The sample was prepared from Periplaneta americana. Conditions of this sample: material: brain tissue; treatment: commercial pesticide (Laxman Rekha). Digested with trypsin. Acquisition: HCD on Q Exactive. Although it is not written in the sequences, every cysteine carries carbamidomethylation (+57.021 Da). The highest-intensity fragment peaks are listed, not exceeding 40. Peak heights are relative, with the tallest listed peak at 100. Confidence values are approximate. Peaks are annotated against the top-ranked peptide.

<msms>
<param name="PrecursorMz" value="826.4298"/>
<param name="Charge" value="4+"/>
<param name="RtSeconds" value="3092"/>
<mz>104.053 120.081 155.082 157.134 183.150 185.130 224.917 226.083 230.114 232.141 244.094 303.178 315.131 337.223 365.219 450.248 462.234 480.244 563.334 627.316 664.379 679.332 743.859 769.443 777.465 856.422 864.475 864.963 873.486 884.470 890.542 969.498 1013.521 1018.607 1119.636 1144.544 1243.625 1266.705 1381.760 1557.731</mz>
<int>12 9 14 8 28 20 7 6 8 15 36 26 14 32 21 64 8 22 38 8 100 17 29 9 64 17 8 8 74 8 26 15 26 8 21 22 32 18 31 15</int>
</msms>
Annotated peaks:
104.053 imm. M
120.081 imm. F
155.082 internal PG
157.134 a2
185.130 b2
226.083 internal NE-H2O
230.114 internal TQ
232.141 y2
244.094 internal NE
303.178 y3
315.131 internal NEA
365.219 internal PGPI
450.248 y4
480.244 internal PGPIN(deam)
563.334 y5
627.316 internal PGPIN(deam)F
664.379 y6
679.332 b12²⁺
743.859 b13²⁺
769.443 b7
777.465 y7
856.422 b16²⁺
864.475 y16-H2O²⁺
864.963 y16-NH3²⁺
873.486 y16²⁺
884.470 b8
890.542 y8
1013.521 b9
1018.607 y9
1119.636 y10
1144.544 b10
1243.625 b11
1266.705 y11
1381.760 y12
1557.731 b14
Sequences that fit:
1. LAVDKELDEMVNEAPGPIN(deam)FTQLLTLFAGR 0.98
Modified residues: deamidation on N19; Formula: C148H236N36O47S; Calculated mass: 3301.6904 Da; Precursor error: -0.1 ppm; Matched intensity: 90%; Bond coverage: 21 of 29; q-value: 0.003; Measured neutral mass: 3301.690 Da